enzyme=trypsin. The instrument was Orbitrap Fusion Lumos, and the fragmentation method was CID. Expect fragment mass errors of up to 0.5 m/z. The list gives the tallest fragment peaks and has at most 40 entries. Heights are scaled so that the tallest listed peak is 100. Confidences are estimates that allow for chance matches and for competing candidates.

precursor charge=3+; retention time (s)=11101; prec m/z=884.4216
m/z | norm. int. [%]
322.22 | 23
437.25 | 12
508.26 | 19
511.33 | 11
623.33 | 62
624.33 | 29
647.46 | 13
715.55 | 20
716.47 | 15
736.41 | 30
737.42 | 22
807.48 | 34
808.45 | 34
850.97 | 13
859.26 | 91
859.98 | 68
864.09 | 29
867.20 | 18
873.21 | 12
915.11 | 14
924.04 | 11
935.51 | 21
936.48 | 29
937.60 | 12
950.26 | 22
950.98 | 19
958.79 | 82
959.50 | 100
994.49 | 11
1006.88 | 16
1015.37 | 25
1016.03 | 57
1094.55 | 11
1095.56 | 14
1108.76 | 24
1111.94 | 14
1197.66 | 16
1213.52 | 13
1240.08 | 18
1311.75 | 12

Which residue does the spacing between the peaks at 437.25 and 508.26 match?
The observed gap, 71.01, agrees with the residue mass of alanine (A), 71.04.

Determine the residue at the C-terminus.
Arginine (R)

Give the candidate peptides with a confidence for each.
* (+229.16)-PALGFYDTSEENYQALDADFR [near certain, 99%]

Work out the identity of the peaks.
859.26 = b13++; 958.79 = b15++; 623.33 = y5+; 807.48 = y7+; 736.41 = y6+; 624.33 = y5+ M+1; 1015.37 = b16++; 322.22 = y2+; 935.51 = y8+; 715.55 = b5+; 508.26 = y4+; 437.25 = y3+; 1094.55 = b8+; 511.33 = b3+